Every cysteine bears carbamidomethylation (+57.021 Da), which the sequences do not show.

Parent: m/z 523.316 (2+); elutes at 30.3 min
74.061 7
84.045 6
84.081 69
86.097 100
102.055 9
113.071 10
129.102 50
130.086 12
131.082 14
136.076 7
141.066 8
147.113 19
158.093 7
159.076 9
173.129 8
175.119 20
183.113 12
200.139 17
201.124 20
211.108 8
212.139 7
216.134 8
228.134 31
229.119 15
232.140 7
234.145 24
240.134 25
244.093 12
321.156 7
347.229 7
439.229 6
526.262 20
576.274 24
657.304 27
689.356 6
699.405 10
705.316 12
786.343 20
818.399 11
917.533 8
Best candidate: KGETGLLLSK (90%)
Formula: C46H84N12O15 | Calculated monoisotopic mass: 1044.6179 Da | Intensity explained: 47% | Cleavages seen: 4 of 9 | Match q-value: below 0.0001
Marked peaks: 147.113 y1, 234.145 y2, 347.229 y3, 917.533 y9, 699.405 b7, 129.102 y1-18, 130.086 y1-17, 216.134 y2-18, 74.061 immonium T, 84.045 immonium E-18, 84.081 immonium K-17, 86.097 immonium L/I, 102.055 immonium E

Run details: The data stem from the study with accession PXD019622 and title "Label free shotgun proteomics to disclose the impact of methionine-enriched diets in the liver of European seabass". Organism: Dicentrarchus labrax. The sample was digested using trypsin. The spectra were recorded on Q Exactive.